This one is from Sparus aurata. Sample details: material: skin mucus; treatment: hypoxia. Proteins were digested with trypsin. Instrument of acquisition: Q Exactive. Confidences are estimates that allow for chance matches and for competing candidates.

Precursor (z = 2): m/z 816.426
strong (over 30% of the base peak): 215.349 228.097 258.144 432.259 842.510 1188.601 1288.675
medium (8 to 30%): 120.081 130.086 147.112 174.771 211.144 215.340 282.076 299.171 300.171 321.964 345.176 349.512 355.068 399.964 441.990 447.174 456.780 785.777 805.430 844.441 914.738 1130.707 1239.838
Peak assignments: y1 +K = 147.112, y3 +WV = 432.259, y7 = 842.510, y10 +C[Carbamidomethyl]AD = 1188.601, b4 = 345.176, y1-NH3 = 130.086, b3-H2O = 228.097
Rank 1: ASSVVC[Carbamidomethyl]ADPSLLWVK
Posterior probability: 0.90
Runners-up: none
Theoretical neutral mass: 1630.8389 Da
Share of listed intensity explained: 34%
Cleavages seen: 5 of 14
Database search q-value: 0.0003
Protein match: C-C motif chemokine (LOC115573652, A0A671WYZ5)